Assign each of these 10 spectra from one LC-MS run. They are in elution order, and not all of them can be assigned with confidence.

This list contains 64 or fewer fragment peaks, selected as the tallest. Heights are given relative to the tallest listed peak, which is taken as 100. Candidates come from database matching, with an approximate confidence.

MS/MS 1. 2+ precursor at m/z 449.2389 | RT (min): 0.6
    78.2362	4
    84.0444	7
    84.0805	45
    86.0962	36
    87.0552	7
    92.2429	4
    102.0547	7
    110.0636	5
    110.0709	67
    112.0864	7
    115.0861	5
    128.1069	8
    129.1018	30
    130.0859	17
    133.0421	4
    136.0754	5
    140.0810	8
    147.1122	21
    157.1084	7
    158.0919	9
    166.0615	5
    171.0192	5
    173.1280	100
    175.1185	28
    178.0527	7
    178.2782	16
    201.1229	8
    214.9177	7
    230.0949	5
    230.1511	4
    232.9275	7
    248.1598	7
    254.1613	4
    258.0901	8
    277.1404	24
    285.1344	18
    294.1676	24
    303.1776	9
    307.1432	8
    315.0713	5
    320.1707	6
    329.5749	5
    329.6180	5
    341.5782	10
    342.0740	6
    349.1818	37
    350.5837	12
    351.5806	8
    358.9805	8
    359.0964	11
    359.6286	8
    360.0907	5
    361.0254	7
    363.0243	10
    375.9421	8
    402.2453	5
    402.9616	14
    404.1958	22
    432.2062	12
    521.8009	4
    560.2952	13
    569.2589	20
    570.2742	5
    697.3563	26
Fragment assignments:
  147.1122 y1 +K
  307.1432 y2 +C(cam)
  404.1958 y3 +P
  560.2952 y4 +R
  697.3563 y5 +H
  349.1818 y5++
  201.1229 b2 +SI
  129.1018 y1-H2O
  130.0859 y1-NH3
  320.1707 b3-H2O
  173.1280 a2
  230.0949 int. PC(cam)-CO
  254.1613 int. RP
  258.0901 int. PC(cam)
  294.1676 int. HR
  84.0805 imm. K-NH3
  86.0962 imm. L/I
  110.0709 imm. H
  112.0864 imm. R-NH3
  133.0421 imm. C(cam)
Peptide call: SIHRPC(cam)K, probability 0.98
Calculated mass: 896.4651 Da | Residues whose order the peaks leave open: S1-I2

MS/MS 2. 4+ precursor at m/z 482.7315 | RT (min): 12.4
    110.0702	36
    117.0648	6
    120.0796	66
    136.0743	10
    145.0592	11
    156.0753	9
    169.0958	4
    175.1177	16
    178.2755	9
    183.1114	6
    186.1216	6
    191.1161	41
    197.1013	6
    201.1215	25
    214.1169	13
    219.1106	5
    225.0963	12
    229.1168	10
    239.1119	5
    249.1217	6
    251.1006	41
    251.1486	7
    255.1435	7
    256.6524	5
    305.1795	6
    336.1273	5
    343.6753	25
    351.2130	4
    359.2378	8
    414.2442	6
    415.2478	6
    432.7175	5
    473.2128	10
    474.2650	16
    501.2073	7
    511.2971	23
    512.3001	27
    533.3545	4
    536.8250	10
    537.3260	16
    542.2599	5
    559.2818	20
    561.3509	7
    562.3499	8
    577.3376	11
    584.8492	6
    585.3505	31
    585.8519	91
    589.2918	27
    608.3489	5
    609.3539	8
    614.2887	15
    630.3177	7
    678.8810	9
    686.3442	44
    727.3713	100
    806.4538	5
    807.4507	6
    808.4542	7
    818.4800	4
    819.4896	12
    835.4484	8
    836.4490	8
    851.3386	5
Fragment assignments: -
Peptide call: none found

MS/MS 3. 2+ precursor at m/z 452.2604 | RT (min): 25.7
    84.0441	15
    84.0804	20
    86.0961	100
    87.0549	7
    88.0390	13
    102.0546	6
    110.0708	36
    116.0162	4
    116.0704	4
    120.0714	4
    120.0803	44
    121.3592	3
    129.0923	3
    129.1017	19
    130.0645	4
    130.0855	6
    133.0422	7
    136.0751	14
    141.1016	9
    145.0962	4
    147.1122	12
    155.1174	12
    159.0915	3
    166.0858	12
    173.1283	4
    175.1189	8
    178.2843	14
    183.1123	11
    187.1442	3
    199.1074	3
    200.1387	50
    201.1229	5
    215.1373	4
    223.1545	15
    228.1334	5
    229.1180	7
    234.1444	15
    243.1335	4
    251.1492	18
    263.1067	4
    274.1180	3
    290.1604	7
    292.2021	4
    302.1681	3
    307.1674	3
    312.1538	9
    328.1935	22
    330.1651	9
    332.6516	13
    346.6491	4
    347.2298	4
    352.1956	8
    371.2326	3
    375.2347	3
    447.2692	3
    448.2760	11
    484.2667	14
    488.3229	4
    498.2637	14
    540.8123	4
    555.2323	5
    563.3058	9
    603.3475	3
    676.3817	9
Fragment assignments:
  147.1122 y1 +K
  234.1444 y2 +S
  347.2298 y3 +L
  448.2760 y4 +T
  563.3058 y5 +D
  676.3817 y6 +L
  228.1334 b2 +NI
  129.1017 y1-H2O
  130.0855 y1-NH3
  87.0549 a1
  200.1387 a2
  302.1681 int. TLS
  312.1538 int. LDT-H2O
  330.1651 int. LDT
  84.0804 imm. K-NH3
  86.0961 imm. L/I
  88.0390 imm. D
Peptide call: NILDTLSK, probability 0.90
Calculated mass: 902.5073 Da | Residues whose order the peaks leave open: N1-I2

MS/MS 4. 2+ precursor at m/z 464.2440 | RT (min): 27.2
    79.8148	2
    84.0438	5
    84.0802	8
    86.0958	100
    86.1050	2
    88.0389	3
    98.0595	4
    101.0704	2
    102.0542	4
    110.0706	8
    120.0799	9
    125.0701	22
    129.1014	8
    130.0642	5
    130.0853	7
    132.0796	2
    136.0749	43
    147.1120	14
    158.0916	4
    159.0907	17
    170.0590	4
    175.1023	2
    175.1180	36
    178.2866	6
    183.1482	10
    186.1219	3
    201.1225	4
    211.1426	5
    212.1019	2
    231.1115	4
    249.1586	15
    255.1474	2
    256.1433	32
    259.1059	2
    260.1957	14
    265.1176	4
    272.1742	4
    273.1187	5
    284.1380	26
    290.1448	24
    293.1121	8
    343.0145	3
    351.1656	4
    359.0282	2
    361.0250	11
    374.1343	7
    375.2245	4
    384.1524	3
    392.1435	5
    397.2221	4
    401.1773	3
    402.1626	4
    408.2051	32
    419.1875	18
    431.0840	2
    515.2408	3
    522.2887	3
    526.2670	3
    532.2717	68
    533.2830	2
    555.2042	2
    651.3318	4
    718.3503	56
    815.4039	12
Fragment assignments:
  147.1120 y1 +K
  260.1957 y2 +I
  375.2245 y3 +D
  522.2887 y4 +F
  651.3318 y5 +E
  129.1014 y1-H2O
  130.0853 y1-NH3
  249.1586 a2
  374.1343 int. EFD-H2O
  392.1435 int. EFD
  555.2042 int. YEFD
  84.0438 imm. E-H2O
  84.0802 imm. K-NH3
  86.0958 imm. L/I
  88.0389 imm. D
  102.0542 imm. E
  120.0799 imm. F
  136.0749 imm. Y
Peptide call: LYEFDIK, probability 0.80

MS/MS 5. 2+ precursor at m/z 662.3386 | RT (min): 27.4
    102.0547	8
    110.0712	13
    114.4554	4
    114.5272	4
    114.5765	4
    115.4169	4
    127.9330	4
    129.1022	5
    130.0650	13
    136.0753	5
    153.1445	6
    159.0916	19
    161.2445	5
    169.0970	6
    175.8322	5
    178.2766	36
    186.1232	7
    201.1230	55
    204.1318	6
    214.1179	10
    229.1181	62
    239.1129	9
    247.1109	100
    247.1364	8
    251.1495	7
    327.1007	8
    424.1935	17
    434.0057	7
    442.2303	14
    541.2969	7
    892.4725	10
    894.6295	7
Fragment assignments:
  247.1109 y2 +PM
  229.1181 b2 +VE
  442.2303 b4 +VN
  541.2969 b5 +V
  201.1230 a2
  186.1232 int. VN-CO
  214.1179 int. VN
  239.1129 int. HT
  251.1495 int. IH
  424.1935 int. HTAN
  102.0547 imm. E
  110.0712 imm. H
Peptide call: VEVNVIHTANPM, probability 0.80

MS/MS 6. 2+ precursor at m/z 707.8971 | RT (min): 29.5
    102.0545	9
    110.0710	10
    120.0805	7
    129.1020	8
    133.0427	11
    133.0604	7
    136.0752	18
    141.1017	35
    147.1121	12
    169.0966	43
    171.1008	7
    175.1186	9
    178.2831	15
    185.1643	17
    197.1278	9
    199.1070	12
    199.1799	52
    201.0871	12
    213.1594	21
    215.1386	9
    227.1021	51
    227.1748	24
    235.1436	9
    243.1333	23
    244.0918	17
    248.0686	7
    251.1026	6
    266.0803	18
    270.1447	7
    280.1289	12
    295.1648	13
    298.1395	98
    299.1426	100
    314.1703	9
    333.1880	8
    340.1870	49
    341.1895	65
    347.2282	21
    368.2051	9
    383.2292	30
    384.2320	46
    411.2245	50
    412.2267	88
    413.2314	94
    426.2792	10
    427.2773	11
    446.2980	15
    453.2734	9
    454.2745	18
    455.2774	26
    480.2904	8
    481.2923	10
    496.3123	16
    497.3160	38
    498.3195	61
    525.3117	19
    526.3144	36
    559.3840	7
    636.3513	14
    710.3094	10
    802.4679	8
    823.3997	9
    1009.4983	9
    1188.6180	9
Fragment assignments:
  147.1121 y1 +K
  347.2282 y3 +SL
  446.2980 y4 +V
  559.3840 y5 +I
  802.4679 y7 +NE
  1188.6180 y11
  227.1748 b2 +LL
  129.1020 y1-H2O
  199.1799 a2
  102.0545 imm. E
Peptide call: LLGSNQNEIVSLK, probability 0.85
Calculated mass: 1413.7827 Da | Residues whose order the peaks leave open: G3-Q6, N7-E8, S11-L12

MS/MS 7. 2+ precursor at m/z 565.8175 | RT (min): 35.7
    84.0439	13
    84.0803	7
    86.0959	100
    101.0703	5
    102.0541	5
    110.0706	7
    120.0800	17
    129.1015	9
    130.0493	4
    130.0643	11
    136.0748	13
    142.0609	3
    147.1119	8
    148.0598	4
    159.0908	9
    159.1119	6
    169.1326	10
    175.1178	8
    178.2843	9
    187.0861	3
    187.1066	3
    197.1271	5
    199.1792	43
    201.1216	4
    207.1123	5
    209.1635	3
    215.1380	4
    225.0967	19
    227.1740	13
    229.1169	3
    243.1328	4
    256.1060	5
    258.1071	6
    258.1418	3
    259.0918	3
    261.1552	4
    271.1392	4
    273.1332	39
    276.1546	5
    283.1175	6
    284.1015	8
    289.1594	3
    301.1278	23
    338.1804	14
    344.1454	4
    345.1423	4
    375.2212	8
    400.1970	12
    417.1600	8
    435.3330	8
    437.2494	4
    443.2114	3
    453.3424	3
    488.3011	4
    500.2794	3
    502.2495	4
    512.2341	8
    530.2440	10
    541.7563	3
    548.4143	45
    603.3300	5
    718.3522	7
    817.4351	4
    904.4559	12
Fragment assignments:
  147.1119 y1 +K
  276.1546 y2 +E
  375.2212 y3 +V
  488.3011 y4 +L
  603.3300 y5 +D
  718.3522 y6 +D
  904.4559 y8 +SV
  227.1740 b2 +LL
  129.1015 y1-H2O
  258.1418 y2-H2O
  209.1635 b2-H2O
  199.1792 a2
  344.1454 int. DDL
  417.1600 int. SVDD
  443.2114 int. VDDL
  84.0439 imm. E-H2O
  84.0803 imm. K-NH3
  86.0959 imm. L/I
  102.0541 imm. E
Peptide call: LLSVDDLVEK, probability 0.99
Calculated mass: 1129.6231 Da | Residues whose order the peaks leave open: S3-V4

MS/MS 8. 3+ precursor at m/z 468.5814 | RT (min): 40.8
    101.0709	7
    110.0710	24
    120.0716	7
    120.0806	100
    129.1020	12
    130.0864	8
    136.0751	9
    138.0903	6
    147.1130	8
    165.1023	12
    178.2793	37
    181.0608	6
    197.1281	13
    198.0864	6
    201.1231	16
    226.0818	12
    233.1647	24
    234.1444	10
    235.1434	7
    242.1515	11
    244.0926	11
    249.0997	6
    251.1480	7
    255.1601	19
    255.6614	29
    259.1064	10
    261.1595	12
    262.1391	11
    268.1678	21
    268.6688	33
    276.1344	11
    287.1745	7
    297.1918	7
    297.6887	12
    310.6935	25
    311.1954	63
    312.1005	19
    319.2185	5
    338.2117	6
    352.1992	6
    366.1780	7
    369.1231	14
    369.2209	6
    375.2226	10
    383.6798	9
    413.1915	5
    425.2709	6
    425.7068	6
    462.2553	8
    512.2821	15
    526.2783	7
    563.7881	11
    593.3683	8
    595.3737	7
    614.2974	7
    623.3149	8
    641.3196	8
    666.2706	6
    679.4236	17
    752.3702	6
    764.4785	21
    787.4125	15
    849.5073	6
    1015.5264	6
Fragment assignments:
  147.1130 y1 +K
  262.1391 y2 +D
  375.2226 y3 +L
  512.2821 y4 +H
  787.4125 y6 +FQ
  1015.5264 y8 +DI
  261.1595 b2 +LF
  129.1020 y1-H2O
  130.0864 y1-NH3
  623.3149 y5-NH3
  233.1647 a2
  366.1780 int. HLD
  413.1915 int. FQH
  526.2783 int. IFQH
  101.0709 imm. Q
  110.0710 imm. H
  120.0806 imm. F
Peptide call: LFQDIFQHLDK, probability 0.98
Calculated mass: 1402.7245 Da | Residues whose order the peaks leave open: L1-F2, D4-I5, F6-Q7

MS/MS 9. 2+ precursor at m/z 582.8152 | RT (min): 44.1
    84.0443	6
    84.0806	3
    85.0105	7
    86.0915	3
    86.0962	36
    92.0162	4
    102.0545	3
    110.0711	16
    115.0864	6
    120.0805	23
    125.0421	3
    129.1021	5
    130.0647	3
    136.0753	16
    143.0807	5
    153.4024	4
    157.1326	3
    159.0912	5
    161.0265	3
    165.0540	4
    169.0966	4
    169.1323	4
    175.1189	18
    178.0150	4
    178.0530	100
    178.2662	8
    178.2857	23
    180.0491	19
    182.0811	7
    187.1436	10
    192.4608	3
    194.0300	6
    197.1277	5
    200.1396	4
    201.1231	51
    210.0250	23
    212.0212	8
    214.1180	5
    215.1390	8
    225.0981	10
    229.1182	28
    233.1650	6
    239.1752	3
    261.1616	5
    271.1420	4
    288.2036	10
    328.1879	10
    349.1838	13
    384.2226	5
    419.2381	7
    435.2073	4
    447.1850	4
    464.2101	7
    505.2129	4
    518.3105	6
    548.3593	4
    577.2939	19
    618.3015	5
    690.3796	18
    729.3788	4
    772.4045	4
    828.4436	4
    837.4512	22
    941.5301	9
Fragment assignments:
  175.1189 y1 +R
  349.1838 y3 +SS
  464.2101 y4 +D
  577.2939 y5 +I
  690.3796 y6 +I
  837.4512 y7 +F
  229.1182 b2 +DL
  328.1879 b3 +V
  447.1850 y4-NH3
  201.1231 a2
  86.0962 imm. L/I
  120.0805 imm. F
Peptide call: DLVFIIDSSR, probability 0.99
Calculated mass: 1163.6186 Da | Residues whose order the peaks leave open: D1-L2

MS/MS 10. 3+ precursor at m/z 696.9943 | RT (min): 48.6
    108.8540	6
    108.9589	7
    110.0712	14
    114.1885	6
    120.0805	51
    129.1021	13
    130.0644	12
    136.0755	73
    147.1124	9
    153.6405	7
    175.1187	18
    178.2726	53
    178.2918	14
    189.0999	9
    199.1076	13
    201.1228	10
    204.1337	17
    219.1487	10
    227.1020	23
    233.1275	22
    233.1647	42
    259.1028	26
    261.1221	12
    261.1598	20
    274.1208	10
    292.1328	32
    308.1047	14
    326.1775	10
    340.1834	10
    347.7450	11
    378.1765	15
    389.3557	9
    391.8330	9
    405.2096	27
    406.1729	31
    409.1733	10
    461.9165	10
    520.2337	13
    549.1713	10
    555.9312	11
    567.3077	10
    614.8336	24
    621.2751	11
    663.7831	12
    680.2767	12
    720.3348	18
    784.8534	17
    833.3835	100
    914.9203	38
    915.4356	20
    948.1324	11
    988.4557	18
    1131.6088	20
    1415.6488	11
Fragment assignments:
  175.1187 y1 +R
  405.2096 y3 +TE
  520.2337 y4 +D
  663.7831 y11++
  720.3348 y12++ +I
  784.8534 y13++ +E
  833.3835 y14++ +P
  914.9203 y15++ +Y
  988.4557 y16++ +F
  261.1598 b2 +IF
  233.1647 a2
  199.1076 int. PE-CO
  227.1020 int. PE
  233.1275 int. YP-CO
  261.1221 int. YP
  120.0805 imm. F
  136.0755 imm. Y
Peptide call: IFYPEIEEVQALDDTER, carrying a sodium ion in place of a proton (+21.982 Da) at an undetermined site, probability 0.90

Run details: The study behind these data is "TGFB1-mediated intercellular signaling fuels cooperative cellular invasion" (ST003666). Organism: Homo sapiens. Recorded for this sample: material: conditioned medium; strain: follower subpopulation. Protease: trypsin. The instrument in this experiment was Thermo Orbitrap Fusion Lumos Tribrid; ions were fragmented by HCD.